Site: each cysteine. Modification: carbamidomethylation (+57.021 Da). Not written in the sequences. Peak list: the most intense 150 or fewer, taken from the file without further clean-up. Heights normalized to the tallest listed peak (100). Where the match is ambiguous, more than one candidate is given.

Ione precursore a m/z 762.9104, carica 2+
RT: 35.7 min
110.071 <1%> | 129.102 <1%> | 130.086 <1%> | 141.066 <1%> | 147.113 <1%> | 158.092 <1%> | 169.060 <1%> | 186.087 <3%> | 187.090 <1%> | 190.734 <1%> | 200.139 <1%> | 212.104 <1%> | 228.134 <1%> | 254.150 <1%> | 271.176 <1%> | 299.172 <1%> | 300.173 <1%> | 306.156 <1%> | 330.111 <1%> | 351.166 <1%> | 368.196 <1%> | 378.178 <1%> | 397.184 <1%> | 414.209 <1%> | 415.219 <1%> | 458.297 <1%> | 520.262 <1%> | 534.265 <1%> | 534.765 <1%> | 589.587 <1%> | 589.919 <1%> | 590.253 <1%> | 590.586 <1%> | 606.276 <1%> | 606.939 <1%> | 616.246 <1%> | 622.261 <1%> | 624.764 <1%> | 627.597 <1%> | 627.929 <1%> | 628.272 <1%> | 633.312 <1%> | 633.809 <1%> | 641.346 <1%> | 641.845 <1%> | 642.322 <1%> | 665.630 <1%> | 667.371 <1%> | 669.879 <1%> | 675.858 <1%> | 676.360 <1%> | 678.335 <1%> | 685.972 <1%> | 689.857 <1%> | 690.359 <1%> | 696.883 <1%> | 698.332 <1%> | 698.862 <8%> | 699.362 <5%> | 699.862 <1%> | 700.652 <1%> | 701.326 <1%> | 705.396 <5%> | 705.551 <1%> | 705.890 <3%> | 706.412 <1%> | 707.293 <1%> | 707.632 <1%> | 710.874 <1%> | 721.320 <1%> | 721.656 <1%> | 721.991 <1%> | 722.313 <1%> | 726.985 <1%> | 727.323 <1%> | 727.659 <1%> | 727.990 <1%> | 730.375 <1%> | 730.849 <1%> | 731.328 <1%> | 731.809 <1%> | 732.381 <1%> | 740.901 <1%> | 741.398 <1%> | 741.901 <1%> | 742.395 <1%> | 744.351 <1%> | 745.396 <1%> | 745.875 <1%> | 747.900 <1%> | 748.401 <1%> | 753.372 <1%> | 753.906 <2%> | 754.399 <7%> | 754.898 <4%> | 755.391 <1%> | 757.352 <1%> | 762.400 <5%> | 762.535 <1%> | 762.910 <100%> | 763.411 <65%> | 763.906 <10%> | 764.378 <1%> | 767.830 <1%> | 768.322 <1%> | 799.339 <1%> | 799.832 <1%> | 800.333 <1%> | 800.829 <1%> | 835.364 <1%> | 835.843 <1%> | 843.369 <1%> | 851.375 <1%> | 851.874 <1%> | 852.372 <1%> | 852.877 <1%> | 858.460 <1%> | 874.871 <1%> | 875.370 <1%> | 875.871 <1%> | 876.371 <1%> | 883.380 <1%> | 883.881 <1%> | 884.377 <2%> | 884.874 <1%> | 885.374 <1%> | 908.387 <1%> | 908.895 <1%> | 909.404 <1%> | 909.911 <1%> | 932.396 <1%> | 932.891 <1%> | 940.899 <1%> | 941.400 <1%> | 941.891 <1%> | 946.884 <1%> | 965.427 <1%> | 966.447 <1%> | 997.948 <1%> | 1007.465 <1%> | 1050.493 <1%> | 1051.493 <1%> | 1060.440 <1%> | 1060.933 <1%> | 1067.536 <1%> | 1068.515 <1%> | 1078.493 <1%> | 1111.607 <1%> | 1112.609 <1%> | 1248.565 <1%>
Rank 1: DAARPRPSSEPTLK (prob. 0.99)
Modified residues: none; Formula: C64H109N21O22; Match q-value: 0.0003; Residues the ladder does not order: A3-R4, P5-R6, P7-E10, P11-T12
Labelled peaks:
- 762.910: p^2
- 763.411: p^2 iso1
- 763.906: p^2 iso2
- 754.399: p-NH3^2
- 705.396: y13^2
- 754.898: p-NH3^2 iso1
- 753.906: p-H2O^2
- 534.265: b10^2
- 689.857: b13^2
- 129.102: y1-H2O
- 458.297: y4
- 690.359: b13^2 iso1
- 414.209: b4
- 1111.607: y10
- 147.113: y1
- 1050.493: b10-NH3
- 858.460: y8
- 667.371: b6
- 696.883: y13-NH3^2
- 169.060: b2-H2O
- 534.765: b10^2 iso1
- 669.879: y12^2
- 130.086: y1-NH3
- 1112.609: y10 iso1
- 633.312: b12^2
- 633.809: b12^2 iso1
- 1051.493: b10-NH3 iso1
- 397.184: b4-NH3

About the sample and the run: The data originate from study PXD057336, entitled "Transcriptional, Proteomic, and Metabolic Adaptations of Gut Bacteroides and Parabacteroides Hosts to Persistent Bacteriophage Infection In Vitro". The proteins were cleaved with trypsin. The mass spectrometer used was Orbitrap Exploris 480, with HCD as the fragmentation method.